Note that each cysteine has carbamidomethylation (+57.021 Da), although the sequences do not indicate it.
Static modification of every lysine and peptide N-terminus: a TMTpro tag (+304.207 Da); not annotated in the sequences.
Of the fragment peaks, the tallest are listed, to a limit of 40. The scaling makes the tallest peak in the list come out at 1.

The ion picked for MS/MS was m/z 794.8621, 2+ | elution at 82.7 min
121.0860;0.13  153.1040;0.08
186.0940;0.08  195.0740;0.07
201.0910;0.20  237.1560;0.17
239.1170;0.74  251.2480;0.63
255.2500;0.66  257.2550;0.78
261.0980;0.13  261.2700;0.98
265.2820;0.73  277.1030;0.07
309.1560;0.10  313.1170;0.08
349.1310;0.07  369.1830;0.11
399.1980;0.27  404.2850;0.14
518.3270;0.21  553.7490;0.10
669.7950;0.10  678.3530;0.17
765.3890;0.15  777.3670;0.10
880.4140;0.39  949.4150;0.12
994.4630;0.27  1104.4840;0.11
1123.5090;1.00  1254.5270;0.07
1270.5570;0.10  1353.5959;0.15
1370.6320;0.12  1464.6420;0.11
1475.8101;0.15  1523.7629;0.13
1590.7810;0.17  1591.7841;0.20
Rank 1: VNCSDNEFTQA
Assignment confidence: very high, 99%
Modifications: only the fixed ones | Calculated monoisotopic mass: 1587.7160 Da | Mass error: -4.0 ppm | Intensity explained: 27% | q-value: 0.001
Assigned peaks: 201.0910 -> y2-17, 404.2850 -> b1, 518.3270 -> b2, 678.3530 -> b3, 765.3890 -> b4, 880.4140 -> b5, 994.4630 -> b6, 1123.5090 -> b7, 1270.5570 -> b8, 1353.5959 -> b9-18

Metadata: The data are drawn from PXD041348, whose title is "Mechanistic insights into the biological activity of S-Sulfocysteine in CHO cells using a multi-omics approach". Sample species: Cricetulus griseus. Experimental condition: run type: fraction series; strain: CHO-K1 GS; material: cells; extract: tryptic peptides, high pH reversed-phase fraction; fraction: fraction 1. Enzymatic digestion was performed using trypsin. Spectra were acquired on timsTOF Pro.